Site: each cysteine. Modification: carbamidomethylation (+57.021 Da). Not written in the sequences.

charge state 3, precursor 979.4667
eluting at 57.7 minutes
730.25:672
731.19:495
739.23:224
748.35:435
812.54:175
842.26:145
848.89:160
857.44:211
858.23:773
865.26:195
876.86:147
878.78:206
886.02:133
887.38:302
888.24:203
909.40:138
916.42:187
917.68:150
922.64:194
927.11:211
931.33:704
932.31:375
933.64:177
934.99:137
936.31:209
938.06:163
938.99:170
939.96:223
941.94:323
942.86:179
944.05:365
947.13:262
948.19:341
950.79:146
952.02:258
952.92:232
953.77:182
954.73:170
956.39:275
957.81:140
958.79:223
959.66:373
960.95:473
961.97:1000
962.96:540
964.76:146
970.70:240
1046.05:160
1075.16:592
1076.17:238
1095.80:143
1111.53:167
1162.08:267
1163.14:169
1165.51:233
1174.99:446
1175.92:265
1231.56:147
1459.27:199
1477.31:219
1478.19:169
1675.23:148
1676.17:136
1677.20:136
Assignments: 730.25 = y14++, 1174.99 = y22++, 1231.56 = y23++ +L, 950.79 = y27+++, 739.23 = b14++, 931.33 = b18++, 922.64 = b18-H2O++
Candidates, best first:
- SSNADLPPHQEIGMPSLSPTMSEGNIAR, weak
Measured neutral mass: 2935.378 Da

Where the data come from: Proteolysis was carried out with trypsin. Fragmentation was carried out by CID. The fragment scans are low resolution (about ±0.5 m/z).